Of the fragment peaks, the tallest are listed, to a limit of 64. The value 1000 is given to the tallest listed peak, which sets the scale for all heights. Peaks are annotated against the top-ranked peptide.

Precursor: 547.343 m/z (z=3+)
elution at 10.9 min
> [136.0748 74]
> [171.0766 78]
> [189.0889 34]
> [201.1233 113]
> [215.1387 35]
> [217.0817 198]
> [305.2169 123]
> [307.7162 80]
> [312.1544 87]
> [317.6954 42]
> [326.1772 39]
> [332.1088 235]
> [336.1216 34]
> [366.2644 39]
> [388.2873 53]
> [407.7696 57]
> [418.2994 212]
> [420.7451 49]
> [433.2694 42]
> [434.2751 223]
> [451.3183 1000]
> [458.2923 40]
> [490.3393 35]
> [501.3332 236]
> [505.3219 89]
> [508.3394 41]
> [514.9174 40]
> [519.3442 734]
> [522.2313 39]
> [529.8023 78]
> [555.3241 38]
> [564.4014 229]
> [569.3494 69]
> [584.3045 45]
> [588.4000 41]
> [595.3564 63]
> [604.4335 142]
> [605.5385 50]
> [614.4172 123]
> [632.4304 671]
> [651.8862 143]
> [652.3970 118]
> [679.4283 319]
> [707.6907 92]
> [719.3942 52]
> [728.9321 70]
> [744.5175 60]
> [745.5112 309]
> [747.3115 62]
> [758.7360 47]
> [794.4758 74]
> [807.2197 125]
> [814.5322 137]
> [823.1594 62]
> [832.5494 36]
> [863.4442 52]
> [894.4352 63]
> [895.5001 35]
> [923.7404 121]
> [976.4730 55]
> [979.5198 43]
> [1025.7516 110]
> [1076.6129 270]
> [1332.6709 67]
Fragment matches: internal IS 201.1233 | internal TL 215.1387 | internal SE 217.0817 | internal SED 332.1088 | b1 418.2994 | y1 451.3183 | b2-H2O 501.3332 | b2 519.3442 | y2 564.4014 | a3 604.4335 | b3-H2O 614.4172 | b3 632.4304 | y3 679.4283 | b4 745.5112 | b5-H2O 814.5322 | b5 832.5494 | y5 895.5001 | b7 1076.6129
What it could be:
#1 [TMTpro]-LTLISEDIK[TMTpro] - firm, 99%
PTMs: a TMTpro tag on the N-terminus and a TMTpro tag on K9; Chemical formula: C62[13C]14H132N12[15N]4O22; Theoretical neutral mass: 1639.0053 Da; Matched intensity: 62%; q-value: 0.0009; From protein: Tyrosine-protein phosphatase non-receptor type 1 (PTPN1, P18031); Residues: 142-150; Measured neutral mass: 1639.007 Da; Residues whose order the peaks leave open: none

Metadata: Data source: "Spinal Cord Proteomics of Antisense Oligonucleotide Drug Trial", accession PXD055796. Taxon: Homo sapiens. Sample conditions: run type: fraction series; material: spinal cord tissue; extract: high-pH reversed-phase peptide fraction; fraction: 05. The digestion used trypsin. Instrument and fragmentation method: Orbitrap Astral, HCD.